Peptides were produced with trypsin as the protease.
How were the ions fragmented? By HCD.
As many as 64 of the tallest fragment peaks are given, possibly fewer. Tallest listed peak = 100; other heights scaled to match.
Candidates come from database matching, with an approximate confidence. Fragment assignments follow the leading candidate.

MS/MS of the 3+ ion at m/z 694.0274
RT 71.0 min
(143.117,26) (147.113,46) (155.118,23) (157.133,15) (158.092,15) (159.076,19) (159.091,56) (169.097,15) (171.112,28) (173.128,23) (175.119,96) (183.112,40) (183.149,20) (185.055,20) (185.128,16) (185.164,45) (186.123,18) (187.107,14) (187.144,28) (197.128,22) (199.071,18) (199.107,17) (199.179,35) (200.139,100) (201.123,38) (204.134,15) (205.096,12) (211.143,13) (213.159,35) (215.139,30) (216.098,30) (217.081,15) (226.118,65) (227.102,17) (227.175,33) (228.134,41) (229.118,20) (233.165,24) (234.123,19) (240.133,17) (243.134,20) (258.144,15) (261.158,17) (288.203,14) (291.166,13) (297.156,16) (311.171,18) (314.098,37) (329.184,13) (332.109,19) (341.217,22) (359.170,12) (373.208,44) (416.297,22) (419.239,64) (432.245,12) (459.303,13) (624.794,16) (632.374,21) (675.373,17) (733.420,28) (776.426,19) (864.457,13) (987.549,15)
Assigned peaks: y1 +R at 175.119; y2 +L at 288.203; y3 +K(+43.01) at 459.303; y5 +TD at 675.373; y6 +T at 776.426; b2 +NL at 228.134; b3 +L at 341.217; y1-NH3 at 158.092; y5-H2O++ at 329.184; a2 at 200.139; imm. W at 159.091
Best candidate: NLLTNFWGMNLTTDK(+43.01)LR (confidence 35%) or other (confidence 65%)